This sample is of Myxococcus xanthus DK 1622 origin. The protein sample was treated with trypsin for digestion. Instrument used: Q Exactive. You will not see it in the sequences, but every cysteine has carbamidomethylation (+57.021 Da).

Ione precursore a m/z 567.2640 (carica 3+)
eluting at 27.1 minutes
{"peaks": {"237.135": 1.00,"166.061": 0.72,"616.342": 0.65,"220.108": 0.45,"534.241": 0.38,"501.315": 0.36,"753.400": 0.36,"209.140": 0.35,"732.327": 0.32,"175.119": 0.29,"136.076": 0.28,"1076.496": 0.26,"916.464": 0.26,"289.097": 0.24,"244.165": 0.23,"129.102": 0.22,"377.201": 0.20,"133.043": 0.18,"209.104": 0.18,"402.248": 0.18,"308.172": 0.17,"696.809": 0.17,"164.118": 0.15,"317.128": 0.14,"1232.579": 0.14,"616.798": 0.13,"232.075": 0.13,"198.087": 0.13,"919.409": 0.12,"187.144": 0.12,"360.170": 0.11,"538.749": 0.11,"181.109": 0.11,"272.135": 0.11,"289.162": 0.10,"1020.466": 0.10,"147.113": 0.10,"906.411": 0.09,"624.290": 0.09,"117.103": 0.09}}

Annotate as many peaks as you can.
175.119	y1 +R
289.162	y2 +N
402.248	y3 +I
501.315	y4 +V
616.342	y5 +D
753.400	y6 +H
377.201	y6^2
916.464	y7 +Y
1076.496	y8 +C
538.749	y8^2
1232.579	y10 +GV
616.798	y10^2
696.809	y11^2 +C
732.327	y12^2 +A
534.241	y13^3 +H
237.135	b2 +VH
308.172	b3 +A
624.290	b6 +CGV
272.135	y2-NH3
209.140	a2
181.109	HA-CO internal
209.104	HA internal
232.075	AC internal
289.097	ACG internal
317.128	CGV internal
133.043	imm C(cam)
136.076	imm Y

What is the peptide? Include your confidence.
VHACGVCYHDVINR
ID confidence: high, 99%
Also possible: none